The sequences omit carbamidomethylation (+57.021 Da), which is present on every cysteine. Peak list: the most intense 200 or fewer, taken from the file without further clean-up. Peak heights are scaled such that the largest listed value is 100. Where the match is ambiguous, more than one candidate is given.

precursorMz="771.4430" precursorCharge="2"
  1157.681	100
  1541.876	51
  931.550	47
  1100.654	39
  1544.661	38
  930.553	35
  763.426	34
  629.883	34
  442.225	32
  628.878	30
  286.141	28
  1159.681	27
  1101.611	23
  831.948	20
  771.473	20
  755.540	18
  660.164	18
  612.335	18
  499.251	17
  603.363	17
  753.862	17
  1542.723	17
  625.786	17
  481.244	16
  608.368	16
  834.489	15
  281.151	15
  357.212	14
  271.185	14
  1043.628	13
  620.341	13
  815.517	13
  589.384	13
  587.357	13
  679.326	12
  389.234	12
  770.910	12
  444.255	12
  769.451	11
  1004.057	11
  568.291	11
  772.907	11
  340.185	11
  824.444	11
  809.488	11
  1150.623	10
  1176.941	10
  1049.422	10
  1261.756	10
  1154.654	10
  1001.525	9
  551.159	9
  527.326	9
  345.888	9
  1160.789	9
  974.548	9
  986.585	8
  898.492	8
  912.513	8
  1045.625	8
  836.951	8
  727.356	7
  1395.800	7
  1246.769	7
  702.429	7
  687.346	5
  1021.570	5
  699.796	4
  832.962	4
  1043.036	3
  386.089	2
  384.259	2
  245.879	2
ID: GDLVGGLDIVK(+86.04)ELK [0.80]; else GDLVGGLDIVKELK(+86.04) [0.05]
The fragments leave the site open.
Protein's organism: Mus musculus
Observed mass: 1540.871 Da
Peak annotations, taking the likeliest candidate: 286.141 [b3] | 389.234 [y3] | 442.225 [b5] | 481.244 [b6-18] | 499.251 [b6] | 603.363 [y4] | 612.335 [b7] | 628.878 [y11(2+)] | 702.429 [y5] | 727.356 [b8] | 815.517 [y6] | 930.553 [y7] | 1043.628 [y8] | 1100.654 [y9] | 1157.681 [y10] | 1395.800 [b13] | 1541.876 [prec]

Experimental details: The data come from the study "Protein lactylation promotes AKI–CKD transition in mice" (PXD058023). The sample derives from Mus musculus. Sample details: material: kidney. Digest: trypsin. The instrument in this experiment was timsTOF Pro. Note that fragments of known charge are reported as if singly charged.